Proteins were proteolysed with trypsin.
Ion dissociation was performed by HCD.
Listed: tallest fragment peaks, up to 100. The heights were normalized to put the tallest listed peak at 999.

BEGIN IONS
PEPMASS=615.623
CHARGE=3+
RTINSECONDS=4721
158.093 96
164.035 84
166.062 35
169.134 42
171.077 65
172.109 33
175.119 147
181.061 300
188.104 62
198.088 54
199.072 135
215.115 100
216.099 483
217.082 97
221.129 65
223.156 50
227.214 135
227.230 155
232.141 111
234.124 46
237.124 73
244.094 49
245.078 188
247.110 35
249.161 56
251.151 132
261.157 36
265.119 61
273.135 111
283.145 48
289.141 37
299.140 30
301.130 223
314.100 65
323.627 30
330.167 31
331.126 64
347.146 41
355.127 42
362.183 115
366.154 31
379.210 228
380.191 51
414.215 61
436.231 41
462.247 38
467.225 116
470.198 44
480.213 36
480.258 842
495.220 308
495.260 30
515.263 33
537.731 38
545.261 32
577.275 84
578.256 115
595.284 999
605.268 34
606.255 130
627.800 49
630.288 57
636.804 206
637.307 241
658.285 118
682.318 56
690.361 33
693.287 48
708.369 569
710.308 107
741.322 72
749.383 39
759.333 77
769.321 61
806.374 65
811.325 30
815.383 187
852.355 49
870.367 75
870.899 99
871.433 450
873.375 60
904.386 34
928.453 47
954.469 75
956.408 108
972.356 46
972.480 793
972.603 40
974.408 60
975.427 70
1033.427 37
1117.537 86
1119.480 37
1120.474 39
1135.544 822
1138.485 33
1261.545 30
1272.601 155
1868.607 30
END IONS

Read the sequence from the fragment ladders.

Taking the precursor at m/z 615.623 with its charge of 3+, we get a neutral mass of 1843.847 Da.

For the y series, read from the C-terminus and start from water plus a proton (19.018):
y1 175.119: +156.101 = R
y2 232.141: +57.022 = G
y3 379.210: +147.069 = F
y4 480.258: +101.048 = T
y5 595.284: +115.026 = D
y6 708.369: +113.085 = L/I
y7 871.433: +163.064 = Y
y8 972.480: +101.047 = T
y9 1135.544: +163.064 = Y
y10 1272.601: +137.057 = H
Interval from the last y ion to the full peptide (MH+): 572.25 = a gap, not read here

b series, read from the N-terminus, starting from a proton (1.007):
b2 216.099: +215.092 = a gap (could be N + T, or Q + S, in either order)
b3 331.126: +115.027 = D
b? 710.308: +379.182 = a gap, not read here
b? 873.375: +163.067 = Y

The complement of y 1272.601 lies 242.13 from b 331.126: a gap (could be E + L/I, or K + N, in either order)

Combined: <gap 215.092>D<gap 242.13>HYTYLDTFGR. These steps give only the mass of each gap. I and L are not distinguished.

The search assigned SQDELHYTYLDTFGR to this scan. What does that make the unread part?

215.092 = SQ (calculated 215.091)
242.13 = EL (calculated 242.127)
Its calculated mass is 1843.838 Da, and the precursor gives 1843.847.

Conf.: very high, 99%
Interpreted peaks:
158.093	y(1)-NH3
175.119	y(1)
188.104	a(2)
198.088	b(2)-H2O
199.072	b(2)-NH3
215.115	y(2)-NH3
216.099	b(2)
217.082	int. DT
223.156	int. LH-CO
232.141	y(2)
237.124	int. YT-CO
244.094	int. QD
245.078	int. DE
247.110	int. YT-H2O
251.151	int. LH
265.119	int. YT
273.135	int. HY-CO
289.141	y(5)-H2O^2
301.130	int. HY
314.100	b(3)-NH3
330.167	int. LDT
331.126	b(3)
347.146	b(6)-NH3^2
362.183	y(3)-NH3
379.210	y(3)
380.191	int. ELH
414.215	int. LHY
462.247	y(4)-H2O
480.258	y(4)
495.220	int. DELH
515.263	int. LHYT
577.275	y(5)-H2O
578.256	y(5)-NH3
595.284	y(5)
627.800	y(10)-H2O^2
636.804	y(10)^2
637.307	y(10)^2 M+1
682.318	a(6)
690.361	y(6)-H2O
693.287	b(6)-NH3
708.369	y(6)
710.308	b(6)
806.374	y(13)-H2O^2
815.383	y(13)^2
870.899	y(14)-NH3^2
871.433	y(7)
873.375	b(7)
954.469	y(8)-H2O
956.408	b(8)-H2O
972.480	y(8)
1117.537	y(9)-H2O
1119.480	b(9)-H2O
1120.474	b(9)-H2O M+1
1135.544	y(9)
1272.601	y(10)